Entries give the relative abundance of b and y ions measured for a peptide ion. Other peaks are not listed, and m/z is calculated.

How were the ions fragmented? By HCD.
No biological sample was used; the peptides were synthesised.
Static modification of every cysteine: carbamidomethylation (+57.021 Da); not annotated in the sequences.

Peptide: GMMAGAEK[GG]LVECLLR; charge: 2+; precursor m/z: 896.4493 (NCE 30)
175.119 = 30 [y1] / 189.069 = 24 [b2] / 320.110 = 53 [b3] / 391.147 = 25 [b4] / 561.318 = 49 [y4]
690.360 = 100 [y5] / 701.380 = 39 [y11^2] / 736.898 = 60 [y12^2] / 789.429 = 74 [y6] / 802.418 = 52 [y13^2]
867.939 = 15 [y14^2] / 890.386 = 30 [b8] / 902.513 = 88 [y7] / 1003.470 = 26 [b9] / 1102.538 = 27 [b10]
1144.651 = 88 [y8] / 1273.693 = 61 [y9] / 1344.730 = 26 [y10] / 1401.752 = 96 [y11] / 1472.789 = 37 [y12]

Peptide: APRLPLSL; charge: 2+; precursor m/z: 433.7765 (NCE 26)
132.102 = 37 [y1] / 219.134 = 75 [y2] / 268.171 = 28 [b5^2] / 324.713 = 5 [b6^2] / 325.198 = 4 [b3]
368.229 = 18 [b7^2] / 398.258 = 3 [y7^2] / 429.271 = 3 [y4] / 438.282 = 18 [b4] / 535.335 = 2 [b5]
648.419 = 100 [b6] / 698.456 = 3 [y6] / 735.451 = 44 [b7] / 795.509 = 3 [y7]

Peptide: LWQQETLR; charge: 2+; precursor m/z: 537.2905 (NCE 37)
175.119 = 26 [y1] / 288.203 = 5 [y2] / 300.171 = 17 [b2] / 389.251 = 16 [y3] / 428.229 = 2 [b3]
518.293 = 16 [y4] / 646.352 = 41 [y5] / 774.410 = 100 [y6] / 960.490 = 16 [y7]